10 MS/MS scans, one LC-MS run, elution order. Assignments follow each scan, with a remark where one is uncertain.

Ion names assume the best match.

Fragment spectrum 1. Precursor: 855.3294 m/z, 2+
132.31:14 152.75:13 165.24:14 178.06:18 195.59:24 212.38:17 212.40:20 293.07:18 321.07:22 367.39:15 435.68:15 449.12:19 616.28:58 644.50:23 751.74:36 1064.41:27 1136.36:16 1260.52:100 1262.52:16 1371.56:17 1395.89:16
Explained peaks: {"y(5)": 616.28, "y(8)": 1064.41, "y(10)": 1260.52, "b(2)": 321.07, "b(3)": 449.12, "y(11)-NH3": 1371.56, "a(2)": 293.07}
Plausible peptides:
- C(+57.02)C(+57.02)QPVC(+57.02)C(+57.02)QPSC(+57.02)PR selected as M+1 [90%]
Residues the ladder does not order: P4-V5, C6-Q8, P9-R13

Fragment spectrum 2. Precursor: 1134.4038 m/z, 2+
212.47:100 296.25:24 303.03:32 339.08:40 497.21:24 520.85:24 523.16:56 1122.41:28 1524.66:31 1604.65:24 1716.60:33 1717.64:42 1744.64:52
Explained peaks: {"y(2)": 339.08, "b(4)": 523.16, "b(14)": 1744.64}
Plausible peptides:
- TTC(+57.02)C(+57.02)RPSC(+57.02)VSSC(+57.02)C(+57.02)QPSC(+57.02)C(+57.02) selected as M+1 [60%]
- anything else [40%]

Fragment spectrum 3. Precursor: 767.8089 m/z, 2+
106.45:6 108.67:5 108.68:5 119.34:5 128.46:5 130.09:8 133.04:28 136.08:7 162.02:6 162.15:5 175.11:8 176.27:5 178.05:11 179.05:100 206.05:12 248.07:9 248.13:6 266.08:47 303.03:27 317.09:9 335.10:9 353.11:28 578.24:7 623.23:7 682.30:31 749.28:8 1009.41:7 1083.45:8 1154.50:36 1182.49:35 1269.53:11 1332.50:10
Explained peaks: {"y(1)": 179.05, "y(2)": 266.08, "y(3)": 353.11, "y(9)": 1009.41, "y(11)": 1332.50, "b(5)": 682.30, "b(9)": 1083.45, "b(10)": 1182.49, "b(11)": 1269.53, "y(2)-H2O": 248.07, "y(3)-H2O": 335.10, "y(10)-NH3++": 578.24, "a(2)": 175.11, "a(10)": 1154.50, "immonium C(cam)": 133.04, "immonium Y": 136.08}
Plausible peptides:
- TTC(+57.02)YRPSC(+57.02)GVSSC(+57.02) [99%]
Termini: one end was not made by the enzyme | Residues the ladder does not order: C3-Y4, P6-G9

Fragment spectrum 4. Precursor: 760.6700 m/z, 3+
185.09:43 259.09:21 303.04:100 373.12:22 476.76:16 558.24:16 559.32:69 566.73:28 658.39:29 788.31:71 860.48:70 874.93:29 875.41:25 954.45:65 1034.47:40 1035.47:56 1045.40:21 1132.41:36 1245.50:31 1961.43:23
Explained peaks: {"y(5)": 559.32, "y(6)": 658.39, "y(8)": 860.48, "y(16)++": 954.45, "y(17)++": 1034.47, "b(3)": 373.12, "b(8)": 1045.40, "b(9)++": 566.73, "a(2)": 185.09}
Plausible peptides:
- DPC(+57.02)C(+57.02)C(+57.02)RPVSC(+57.02)QTTVSRPVT [90%]
Termini: one end was not made by the enzyme | Residues the ladder does not order: D1-P2, C4-V8, C10-Q11, S15-T19

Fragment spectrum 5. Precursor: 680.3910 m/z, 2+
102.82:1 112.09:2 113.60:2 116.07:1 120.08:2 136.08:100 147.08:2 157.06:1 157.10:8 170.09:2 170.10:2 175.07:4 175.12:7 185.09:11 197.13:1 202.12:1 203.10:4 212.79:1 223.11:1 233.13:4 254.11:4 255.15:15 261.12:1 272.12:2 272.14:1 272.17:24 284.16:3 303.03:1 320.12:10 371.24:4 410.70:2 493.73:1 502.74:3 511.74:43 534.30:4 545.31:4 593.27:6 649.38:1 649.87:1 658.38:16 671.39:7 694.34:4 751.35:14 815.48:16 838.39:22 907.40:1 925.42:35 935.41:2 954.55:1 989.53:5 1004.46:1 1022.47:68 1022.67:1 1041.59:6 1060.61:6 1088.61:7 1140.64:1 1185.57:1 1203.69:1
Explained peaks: {"y(1)": 175.12, "y(2)": 272.17, "y(3)": 371.24, "y(7)": 815.48, "b(2)": 203.10, "b(5)": 545.31, "b(9)": 989.53, "b(10)": 1088.61, "y(2)-NH3": 255.15, "y(8)-NH3": 954.55, "y(9)-NH3": 1041.59, "y(10)-NH3": 1140.64, "b(2)-H2O": 185.09, "b(3)-H2O": 284.16, "parent-H2O++": 671.39, "immonium R-NH3": 112.09, "immonium F": 120.08}
Plausible peptides:
- TTVSRPVTFVPR [90%]
Termini: one end was not made by the enzyme | Residues the ladder does not order: V3-R5, P6-F9

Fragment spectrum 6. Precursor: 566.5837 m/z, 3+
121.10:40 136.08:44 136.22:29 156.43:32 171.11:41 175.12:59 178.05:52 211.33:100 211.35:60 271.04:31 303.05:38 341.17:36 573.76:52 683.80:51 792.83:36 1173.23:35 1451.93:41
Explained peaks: {"y(1)": 175.12, "y(10)++": 573.76, "y(12)++": 683.80, "b(2)": 171.11, "immonium Y": 136.08}
Plausible peptides:
- LGC(+57.02)GYGSC(+57.02)YGSGFRR selected as M+1 [90%]
Residues the ladder does not order: L1-G2, G4-Y5, G6-R14

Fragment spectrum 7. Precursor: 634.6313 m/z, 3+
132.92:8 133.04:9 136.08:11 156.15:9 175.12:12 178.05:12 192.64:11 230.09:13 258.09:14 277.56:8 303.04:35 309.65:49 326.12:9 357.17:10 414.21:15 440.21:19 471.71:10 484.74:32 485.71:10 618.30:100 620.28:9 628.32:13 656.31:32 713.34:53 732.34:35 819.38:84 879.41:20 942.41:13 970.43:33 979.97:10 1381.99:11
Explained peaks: {"y(1)": 175.12, "y(5)": 618.30, "y(5)++": 309.65, "y(6)": 732.34, "y(7)": 819.38, "b(5)": 656.31, "b(6)": 713.34, "b(6)++": 357.17, "b(8)": 970.43, "b(8)++": 485.71, "a(1)": 133.04, "a(5)": 628.32, "int(PC(+57.02)-CO)": 230.09, "int(PC(+57.02))": 258.09}
Plausible peptides:
- C(+57.02)ERPIGPC(+57.02)ISNPC(+57.02)VSR [90%]
Termini: one end was not made by the enzyme | Residues the ladder does not order: C1-I5, P7-C8, P12-S15

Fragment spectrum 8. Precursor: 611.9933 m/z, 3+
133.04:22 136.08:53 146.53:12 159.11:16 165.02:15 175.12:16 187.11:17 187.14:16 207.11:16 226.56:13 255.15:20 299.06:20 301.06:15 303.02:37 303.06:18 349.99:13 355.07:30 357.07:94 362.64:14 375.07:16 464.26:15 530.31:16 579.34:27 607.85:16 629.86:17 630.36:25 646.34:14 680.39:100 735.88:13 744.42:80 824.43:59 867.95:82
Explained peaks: {"y(1)": 175.12, "y(10)++": 579.34, "y(11)++": 629.86, "y(12)++": 680.39, "y(13)++": 744.42, "y(14)++": 824.43, "y(15)++": 867.95, "b(2)": 187.11, "y(2)-NH3": 255.15, "a(2)": 159.11, "immonium C(cam)": 133.04}
Plausible peptides:
- VSC(+57.02)QTTVSRPVTFVPR [90%]
Termini: one end was not made by the enzyme | Residues the ladder does not order: V7-P15

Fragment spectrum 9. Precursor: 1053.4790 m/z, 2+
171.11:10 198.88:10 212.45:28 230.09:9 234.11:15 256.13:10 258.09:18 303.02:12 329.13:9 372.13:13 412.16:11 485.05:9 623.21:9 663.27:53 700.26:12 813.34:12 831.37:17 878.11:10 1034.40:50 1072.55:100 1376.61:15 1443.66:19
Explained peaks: {"y(2)": 234.11, "y(6)": 663.27, "y(9)": 1034.40, "y(12)": 1376.61, "b(2)": 171.11, "b(8)": 831.37, "b(10)": 1072.55, "b(13)": 1443.66, "int(PC(+57.02)-CO)": 230.09, "int(PC(+57.02))": 258.09, "int(PC(+57.02)A)": 329.13, "int(PC(+57.02)N)": 372.13}
Plausible peptides:
- GLLDSEDTKLPC(+57.02)NPC(+57.02)ATTN [90%]
Termini: one end was not made by the enzyme | Residues the ladder does not order: G1-L2, L3-D7, K9-L10, P11-N13, P14-T17, T18-N19

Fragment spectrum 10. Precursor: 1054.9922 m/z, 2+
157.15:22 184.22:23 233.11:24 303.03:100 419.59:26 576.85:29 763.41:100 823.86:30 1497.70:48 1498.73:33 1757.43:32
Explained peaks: {"y(7)": 763.41, "y(13)": 1497.70}
Plausible peptides:
- TSTFSSPC(+57.02)QTTFPGSLAYR selected as M+1 [60%]
- anything else [40%]

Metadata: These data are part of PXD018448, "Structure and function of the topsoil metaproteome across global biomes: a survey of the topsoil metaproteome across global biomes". Conditions of this sample: organism: soil microbial community; material: topsoil (0-10 cm, composite); extract: SDS boiling extraction, in-gel tryptic digest. Proteins were digested with trypsin. Measured on Q Exactive (HCD).